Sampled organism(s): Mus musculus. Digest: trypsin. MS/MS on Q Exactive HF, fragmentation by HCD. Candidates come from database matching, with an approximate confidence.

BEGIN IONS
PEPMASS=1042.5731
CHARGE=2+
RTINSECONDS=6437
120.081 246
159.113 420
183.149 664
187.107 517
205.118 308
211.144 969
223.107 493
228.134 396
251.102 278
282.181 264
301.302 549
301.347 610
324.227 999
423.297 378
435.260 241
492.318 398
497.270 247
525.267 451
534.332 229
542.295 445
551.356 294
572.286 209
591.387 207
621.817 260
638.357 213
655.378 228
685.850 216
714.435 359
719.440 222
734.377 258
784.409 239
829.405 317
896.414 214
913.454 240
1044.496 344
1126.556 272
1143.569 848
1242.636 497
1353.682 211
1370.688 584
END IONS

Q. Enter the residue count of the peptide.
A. Residues: 20.

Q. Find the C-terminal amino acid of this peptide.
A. Serine (S)

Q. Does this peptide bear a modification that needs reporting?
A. None to report.

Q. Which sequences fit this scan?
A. GGISNILEEMVVQPLLVSVS (0.99)

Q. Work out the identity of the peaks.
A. 183.15 -> int. PL-CO; 187.11 -> y2-H2O; 205.12 -> y2; 211.14 -> int. PL; 228.13 -> b3; 324.23 -> int. PLL; 423.30 -> int. PLLV; 525.27 -> b6-NH3; 542.30 -> b6; 638.36 -> b7-NH3; 655.38 -> b7; 714.44 -> y7; 784.41 -> b8; 913.45 -> b9; 1044.50 -> b10; 1126.56 -> b11-NH3; 1143.57 -> b11; 1242.64 -> b12; 1353.68 -> b13-NH3; 1370.69 -> b13

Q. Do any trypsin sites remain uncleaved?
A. No.

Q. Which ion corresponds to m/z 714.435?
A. At m/z 714.435: y7, corresponding to the last 7 residues (PLLVSVS), charge 1+.